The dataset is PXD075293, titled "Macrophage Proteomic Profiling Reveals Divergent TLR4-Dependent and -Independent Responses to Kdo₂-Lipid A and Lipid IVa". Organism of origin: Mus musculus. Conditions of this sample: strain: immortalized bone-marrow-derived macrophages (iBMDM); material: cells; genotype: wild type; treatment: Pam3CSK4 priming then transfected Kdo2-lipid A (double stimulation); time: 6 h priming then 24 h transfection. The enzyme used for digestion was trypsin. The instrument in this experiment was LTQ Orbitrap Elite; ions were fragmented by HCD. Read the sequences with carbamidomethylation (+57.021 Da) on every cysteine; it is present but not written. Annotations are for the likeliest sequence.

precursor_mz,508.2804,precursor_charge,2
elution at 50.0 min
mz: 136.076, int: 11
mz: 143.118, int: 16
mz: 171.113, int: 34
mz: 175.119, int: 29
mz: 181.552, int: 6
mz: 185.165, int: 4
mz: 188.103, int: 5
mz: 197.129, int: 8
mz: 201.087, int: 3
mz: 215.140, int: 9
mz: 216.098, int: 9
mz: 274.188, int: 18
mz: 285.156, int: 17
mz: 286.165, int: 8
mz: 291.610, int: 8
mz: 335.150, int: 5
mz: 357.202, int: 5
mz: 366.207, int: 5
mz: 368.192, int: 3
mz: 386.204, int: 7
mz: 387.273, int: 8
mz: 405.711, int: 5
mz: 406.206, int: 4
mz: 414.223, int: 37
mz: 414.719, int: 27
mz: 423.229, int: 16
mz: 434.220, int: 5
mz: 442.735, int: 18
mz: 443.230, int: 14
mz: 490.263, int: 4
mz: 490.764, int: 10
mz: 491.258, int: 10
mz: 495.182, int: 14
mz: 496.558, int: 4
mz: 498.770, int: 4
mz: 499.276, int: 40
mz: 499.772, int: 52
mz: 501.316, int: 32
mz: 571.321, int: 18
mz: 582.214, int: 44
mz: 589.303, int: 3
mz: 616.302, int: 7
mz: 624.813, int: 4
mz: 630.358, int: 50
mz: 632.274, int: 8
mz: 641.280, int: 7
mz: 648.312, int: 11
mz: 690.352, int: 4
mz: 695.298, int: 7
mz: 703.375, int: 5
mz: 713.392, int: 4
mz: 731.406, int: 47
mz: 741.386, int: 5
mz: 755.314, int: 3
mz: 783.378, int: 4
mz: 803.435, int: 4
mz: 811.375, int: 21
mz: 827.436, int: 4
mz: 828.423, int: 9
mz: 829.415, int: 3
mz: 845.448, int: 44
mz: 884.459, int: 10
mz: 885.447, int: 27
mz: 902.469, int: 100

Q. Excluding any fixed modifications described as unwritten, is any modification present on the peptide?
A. No, none.

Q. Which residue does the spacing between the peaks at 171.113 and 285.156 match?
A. The separation is 114.043, consistent with asparagine (N) at residue mass 114.043.

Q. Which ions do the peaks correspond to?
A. 143.118 -> a2 | 171.113 -> b2 | 175.119 -> y1 | 188.103 -> int. NT-CO | 216.098 -> int. NT | 274.188 -> y2 | 285.156 -> b3 | 357.202 -> y6-H2O^2 | 366.207 -> y6^2 | 368.192 -> b4-H2O | 386.204 -> b4 | 387.273 -> y3 | 414.223 -> y7-H2O^2 | 414.719 -> y7-NH3^2 | 423.229 -> y7^2 | 442.735 -> y8-H2O^2 | 443.230 -> y8-NH3^2 | 499.276 -> precursor-H2O^2 | 499.772 -> precursor-NH3^2 | 501.316 -> y4 | 630.358 -> y5 | 713.392 -> y6-H2O | 731.406 -> y6 | 827.436 -> y7-H2O | 828.423 -> y7-NH3 | 845.448 -> y7 | 884.459 -> y8-H2O | 885.447 -> y8-NH3 | 902.469 -> y8

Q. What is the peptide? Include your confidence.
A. IGNTENLVR
Probability correct: 0.99
Next best: none close